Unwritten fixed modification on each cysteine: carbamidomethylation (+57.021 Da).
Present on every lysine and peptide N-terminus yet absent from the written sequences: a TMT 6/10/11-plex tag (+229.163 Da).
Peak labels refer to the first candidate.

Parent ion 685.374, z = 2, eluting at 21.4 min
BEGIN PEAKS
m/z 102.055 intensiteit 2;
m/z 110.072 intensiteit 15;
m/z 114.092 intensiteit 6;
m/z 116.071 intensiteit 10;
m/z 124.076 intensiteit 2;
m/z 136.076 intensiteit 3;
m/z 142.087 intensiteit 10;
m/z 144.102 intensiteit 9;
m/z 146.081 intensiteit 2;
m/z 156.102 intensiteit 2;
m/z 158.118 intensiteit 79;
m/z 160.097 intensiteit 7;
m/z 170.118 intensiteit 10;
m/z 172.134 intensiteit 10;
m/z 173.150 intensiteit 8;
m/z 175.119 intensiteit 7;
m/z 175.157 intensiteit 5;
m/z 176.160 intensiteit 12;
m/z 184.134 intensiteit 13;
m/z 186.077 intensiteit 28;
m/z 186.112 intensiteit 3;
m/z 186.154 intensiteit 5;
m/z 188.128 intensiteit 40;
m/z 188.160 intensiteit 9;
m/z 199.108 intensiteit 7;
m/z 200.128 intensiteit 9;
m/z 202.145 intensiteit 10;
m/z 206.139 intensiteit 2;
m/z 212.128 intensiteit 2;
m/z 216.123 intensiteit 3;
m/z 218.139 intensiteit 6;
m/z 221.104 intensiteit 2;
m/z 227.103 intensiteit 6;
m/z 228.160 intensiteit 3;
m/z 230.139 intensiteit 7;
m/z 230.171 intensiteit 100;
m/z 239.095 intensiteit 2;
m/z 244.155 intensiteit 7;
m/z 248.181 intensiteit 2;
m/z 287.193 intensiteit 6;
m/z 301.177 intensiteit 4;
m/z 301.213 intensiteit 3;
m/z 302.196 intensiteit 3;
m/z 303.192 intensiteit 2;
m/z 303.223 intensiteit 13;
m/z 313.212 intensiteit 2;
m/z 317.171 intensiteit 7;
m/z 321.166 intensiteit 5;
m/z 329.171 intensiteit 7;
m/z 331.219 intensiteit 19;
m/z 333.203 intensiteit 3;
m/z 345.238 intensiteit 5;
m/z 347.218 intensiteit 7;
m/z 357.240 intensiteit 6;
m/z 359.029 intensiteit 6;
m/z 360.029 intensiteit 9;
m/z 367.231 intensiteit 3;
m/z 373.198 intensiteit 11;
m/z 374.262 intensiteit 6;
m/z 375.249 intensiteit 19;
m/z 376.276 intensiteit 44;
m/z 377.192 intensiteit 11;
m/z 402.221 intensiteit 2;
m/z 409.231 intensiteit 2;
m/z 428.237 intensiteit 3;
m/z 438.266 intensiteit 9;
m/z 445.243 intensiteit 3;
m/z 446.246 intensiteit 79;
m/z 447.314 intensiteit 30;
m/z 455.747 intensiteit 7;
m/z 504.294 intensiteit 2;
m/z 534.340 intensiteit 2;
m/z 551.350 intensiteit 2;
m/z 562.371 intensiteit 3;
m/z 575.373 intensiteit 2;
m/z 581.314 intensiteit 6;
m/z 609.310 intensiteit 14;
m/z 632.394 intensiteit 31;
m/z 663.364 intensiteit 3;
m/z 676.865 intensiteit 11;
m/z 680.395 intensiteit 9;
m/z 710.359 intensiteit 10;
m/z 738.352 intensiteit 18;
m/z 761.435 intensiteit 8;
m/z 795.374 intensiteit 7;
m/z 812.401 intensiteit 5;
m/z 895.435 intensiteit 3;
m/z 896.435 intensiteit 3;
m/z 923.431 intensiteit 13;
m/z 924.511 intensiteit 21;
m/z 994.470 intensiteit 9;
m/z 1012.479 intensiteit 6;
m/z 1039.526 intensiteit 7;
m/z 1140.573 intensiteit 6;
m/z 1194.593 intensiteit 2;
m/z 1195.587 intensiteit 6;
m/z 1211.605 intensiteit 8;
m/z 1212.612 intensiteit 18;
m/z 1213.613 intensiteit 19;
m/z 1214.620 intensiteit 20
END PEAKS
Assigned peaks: {"376.28": "y1", "447.31": "y2", "575.37": "y3", "632.39": "y4", "761.44": "y5", "1039.53": "y7", "331.22": "b1", "446.25": "b2", "609.31": "b3", "738.35": "b4", "795.37": "b5", "923.43": "b6", "994.47": "b7", "428.24": "b2-H2O", "303.22": "a1", "581.31": "a3", "710.36": "a4", "895.44": "a6", "676.87": "parent-NH3^2+", "102.06": "Imm-E", "136.08": "Imm-Y", "230.17": "intact tag", "896.44": "a6 isotope"}
Ranking:
1. TDYEGQAK | firm, 99%
Modifications: only the fixed ones
Calculated monoisotopic mass: 1368.7291 Da
Explained intensity: 40%
Backbone bonds with an ion: 7 of 7
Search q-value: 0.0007
From protein: Acylglycerol kinase, mitochondrial (Agk, Q9ESW4)
Measured neutral mass: 1368.733 Da

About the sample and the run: The origin of the sample is Mus musculus. Sample conditions: strain: C57BL/6 background; material: tibialis anterior muscle; health: mixed: healthy and Duchenne muscular dystrophy models; time: 80 weeks of age; multiplexed genotypes: wild type, mdx, mdx52 (3 mice each); fraction: IEF fraction 39. Enzyme: trypsin. Fragmentation was carried out by HCD, with Q Exactive as the instrument.